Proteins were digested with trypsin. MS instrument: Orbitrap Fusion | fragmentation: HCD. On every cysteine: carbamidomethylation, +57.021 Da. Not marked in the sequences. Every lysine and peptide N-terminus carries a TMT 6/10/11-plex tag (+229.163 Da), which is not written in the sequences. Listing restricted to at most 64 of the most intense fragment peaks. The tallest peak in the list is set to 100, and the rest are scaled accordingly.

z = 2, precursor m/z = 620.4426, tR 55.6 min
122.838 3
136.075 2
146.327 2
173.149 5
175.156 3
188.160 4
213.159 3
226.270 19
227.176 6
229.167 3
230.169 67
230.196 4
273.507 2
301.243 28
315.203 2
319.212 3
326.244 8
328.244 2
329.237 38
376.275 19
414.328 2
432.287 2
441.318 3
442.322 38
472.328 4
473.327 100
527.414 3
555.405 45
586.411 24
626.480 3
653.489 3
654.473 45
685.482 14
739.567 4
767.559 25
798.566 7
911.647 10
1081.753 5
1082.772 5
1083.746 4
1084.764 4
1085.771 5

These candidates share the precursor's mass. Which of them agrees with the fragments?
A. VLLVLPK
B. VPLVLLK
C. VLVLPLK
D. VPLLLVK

Candidate A. Tally of matched b and y ions: 11 for A, 3 for B, 7 for C and 3 for D.

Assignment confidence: firm, 99%
Labelled peaks:
y1 376.275
y2 473.327
y3 586.411
y4 685.482
y5 798.566
y6 911.647
b1 329.237
b2 442.322
b3 555.405
b4 654.473
b5 767.559
a1 301.243
a2 414.328
a3 527.414
a4 626.480
a5 739.567
LV internal 213.159
LL internal 227.176
LLV internal 326.244
whole tag 230.169